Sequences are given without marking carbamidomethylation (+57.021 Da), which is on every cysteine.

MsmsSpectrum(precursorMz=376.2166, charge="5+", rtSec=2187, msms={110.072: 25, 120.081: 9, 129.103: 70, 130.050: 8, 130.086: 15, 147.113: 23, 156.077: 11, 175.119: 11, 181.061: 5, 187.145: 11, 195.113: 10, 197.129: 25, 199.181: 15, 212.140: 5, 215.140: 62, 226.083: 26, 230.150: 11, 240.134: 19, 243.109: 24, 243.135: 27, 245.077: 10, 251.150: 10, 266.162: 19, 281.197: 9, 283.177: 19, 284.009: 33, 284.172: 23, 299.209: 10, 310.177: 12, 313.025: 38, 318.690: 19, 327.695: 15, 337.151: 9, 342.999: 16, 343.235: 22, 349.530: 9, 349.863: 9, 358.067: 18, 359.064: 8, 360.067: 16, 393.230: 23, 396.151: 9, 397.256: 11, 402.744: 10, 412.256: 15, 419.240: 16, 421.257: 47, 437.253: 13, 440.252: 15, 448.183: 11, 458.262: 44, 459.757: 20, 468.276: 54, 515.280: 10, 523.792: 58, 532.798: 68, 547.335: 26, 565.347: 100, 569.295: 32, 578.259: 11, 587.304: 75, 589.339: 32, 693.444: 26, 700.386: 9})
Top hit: KTLDEILENQKPALHK
Conf.: 0.99
Runners-up: nothing close
PTMs: none
Chemical formula: C83H141N23O26
Calculated monoisotopic mass: 1876.0418 Da
Share of listed intensity explained: 66%
From protein: Utrophin (UTRN, P46939)
Measured neutral mass: 1876.047 Da
Identified fragments: 147.113 [y1], 284.172 [y2], 397.256 [y3], 565.347 [y5], 283.177 [y5²⁺], 693.444 [y6], 468.276 [y8²⁺], 532.798 [y9²⁺], 589.339 [y10²⁺], 393.230 [y10³⁺], 230.150 [b2], 343.235 [b3], 458.262 [b4], 587.304 [b5], 700.386 [b6], 129.103 [y1-H2O], 130.086 [y1-NH3], 266.162 [y2-H2O], 402.744 [y7-NH3²⁺], 523.792 [y9-H2O²⁺], 212.140 [b2-H2O], 440.252 [b4-H2O], 569.295 [b5-H2O], 187.145 [int TL-CO], 197.129 [int TL-H2O], 215.140 [int TL], 243.109 [int NQ], 243.135 [int EI], 245.077 [int DE], 251.150 [int LH], 419.240 [int PALH], 110.072 [immonium H]

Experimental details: Derived from Homo sapiens. Enzyme used for proteolysis: trypsin. Fragmentation was carried out by HCD.